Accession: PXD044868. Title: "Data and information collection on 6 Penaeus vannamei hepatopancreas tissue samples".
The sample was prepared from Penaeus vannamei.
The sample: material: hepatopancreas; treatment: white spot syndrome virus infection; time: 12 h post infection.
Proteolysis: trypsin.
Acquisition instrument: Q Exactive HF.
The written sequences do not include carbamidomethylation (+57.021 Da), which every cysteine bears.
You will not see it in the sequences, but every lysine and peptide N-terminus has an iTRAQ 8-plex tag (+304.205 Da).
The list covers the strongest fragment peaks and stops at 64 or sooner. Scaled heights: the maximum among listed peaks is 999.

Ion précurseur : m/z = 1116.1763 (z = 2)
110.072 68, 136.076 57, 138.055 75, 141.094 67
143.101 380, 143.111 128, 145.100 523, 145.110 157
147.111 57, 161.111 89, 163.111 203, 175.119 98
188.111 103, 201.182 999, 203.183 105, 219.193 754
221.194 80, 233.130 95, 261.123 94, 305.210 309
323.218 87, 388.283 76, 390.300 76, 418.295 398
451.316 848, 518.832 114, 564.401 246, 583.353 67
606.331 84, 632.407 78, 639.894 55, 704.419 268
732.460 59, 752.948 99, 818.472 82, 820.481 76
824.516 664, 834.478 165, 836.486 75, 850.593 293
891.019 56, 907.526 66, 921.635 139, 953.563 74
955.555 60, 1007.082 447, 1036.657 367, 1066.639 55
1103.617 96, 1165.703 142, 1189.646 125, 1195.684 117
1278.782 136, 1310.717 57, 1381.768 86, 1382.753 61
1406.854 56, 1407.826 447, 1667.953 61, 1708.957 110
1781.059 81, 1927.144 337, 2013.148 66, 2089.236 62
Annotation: 451.316 y1+ | 564.401 y2+ | 824.516 y4+ | 953.563 y5+ | 1066.639 y6+ | 1195.684 y7+ | 1310.717 y8+ | 1381.768 y9+ | 907.526 y10++ | 418.295 b1+ | 850.593 b2+ | 921.635 b3+ | 1036.657 b4+ | 1165.703 b5+ | 583.353 b5++ | 1278.782 b6+ | 639.894 b6++ | 1407.826 b7+ | 704.419 b7++ | 752.948 b8++ | 1667.953 b9+ | 834.478 b9++ | 891.019 b10++ | 390.300 a1+ | 233.130 PY-CO internal | 261.123 PY internal | 136.076 Imm-Y | 305.210 whole tag
Best candidate: LKADELEPYLK (confidence 99%)
Formula: C82[13C]21H171N22[15N]3O28
Error: +1.8 ppm
Explained intensity: 47%
Cleavages seen: 10 of 10
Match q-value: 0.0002
Taxon: Penaeus vannamei